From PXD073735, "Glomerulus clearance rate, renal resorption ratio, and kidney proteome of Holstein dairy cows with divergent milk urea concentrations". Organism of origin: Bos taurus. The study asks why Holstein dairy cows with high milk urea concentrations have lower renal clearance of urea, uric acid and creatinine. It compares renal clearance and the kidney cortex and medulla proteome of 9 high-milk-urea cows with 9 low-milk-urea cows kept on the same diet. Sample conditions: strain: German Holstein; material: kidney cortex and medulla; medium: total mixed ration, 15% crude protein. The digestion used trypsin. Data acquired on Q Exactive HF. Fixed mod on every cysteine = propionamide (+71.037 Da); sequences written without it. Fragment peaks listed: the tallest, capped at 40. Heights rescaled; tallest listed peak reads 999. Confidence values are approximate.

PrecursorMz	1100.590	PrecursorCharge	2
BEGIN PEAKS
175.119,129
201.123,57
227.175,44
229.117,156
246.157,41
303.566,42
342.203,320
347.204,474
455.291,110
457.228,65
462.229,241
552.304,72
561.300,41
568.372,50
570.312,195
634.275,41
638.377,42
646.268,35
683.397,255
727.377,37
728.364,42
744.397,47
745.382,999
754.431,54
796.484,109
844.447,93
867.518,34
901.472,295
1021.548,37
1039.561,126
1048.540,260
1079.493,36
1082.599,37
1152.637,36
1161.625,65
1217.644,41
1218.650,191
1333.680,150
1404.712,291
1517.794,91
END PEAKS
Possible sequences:
1) DLLLDLIADGLFGVPSVN[Deamidated]TAR, firm, 99%
Theoretical neutral mass: 2199.1787 Da
Backbone bonds with an ion: 18 of 20
Order taken from the database: D1-L2, P15-S16
What each peak is: y1 175.119 | a2 201.123 | internal LL 227.175 | b2 229.117 | y2 246.157 | b3 342.203 | y3 347.204 | b4 455.291 | y4 462.229 | b5-H2O 552.304 | y5 561.300 | b5 570.312 | b6 683.397 | y7-H2O 727.377 | y7-NH3 728.364 | y7 745.382 | b7 796.484 | y8 844.447 | b8 867.518 | y9 901.472 | b10-H2O 1021.548 | b10 1039.561 | y10 1048.540 | b11 1152.637 | y11 1161.625 | y12 1218.650 | y13 1333.680 | y14 1404.712 | y15 1517.794